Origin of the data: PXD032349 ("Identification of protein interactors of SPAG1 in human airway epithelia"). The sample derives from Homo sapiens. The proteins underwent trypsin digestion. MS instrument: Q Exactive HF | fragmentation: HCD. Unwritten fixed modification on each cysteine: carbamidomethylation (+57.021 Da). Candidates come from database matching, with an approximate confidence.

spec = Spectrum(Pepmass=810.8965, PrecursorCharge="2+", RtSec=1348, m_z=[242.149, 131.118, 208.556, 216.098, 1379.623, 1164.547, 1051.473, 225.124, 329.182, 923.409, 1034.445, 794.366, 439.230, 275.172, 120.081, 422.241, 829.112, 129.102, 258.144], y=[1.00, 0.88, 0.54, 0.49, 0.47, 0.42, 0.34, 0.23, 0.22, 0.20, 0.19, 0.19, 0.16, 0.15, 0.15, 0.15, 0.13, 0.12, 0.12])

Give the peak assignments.
275.172 y2, 422.241 y3, 794.366 y6, 923.409 y7, 1051.473 y8, 1164.547 y9, 1379.623 y11, 242.149 b2, 329.182 b3, 129.102 y1-H2O, 258.144 y2-NH3, 1034.445 y8-NH3, 225.124 b2-NH3, 439.230 b4-H2O, 216.098 internal QS, 120.081 imm. F

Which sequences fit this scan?
LQSQLQENEEFQK
Chance of being right: 0.99

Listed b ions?
b2 and b3.

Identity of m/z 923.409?
m/z 923.409 represents y7, namely the last 7 residues (ENEEFQK), charge 1+.

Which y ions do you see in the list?
y2, y3, y6, y7, y8, y9 and y11.

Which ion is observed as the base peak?
m/z 242.149 represents b2, namely the first 2 residues (LQ), charge 1+.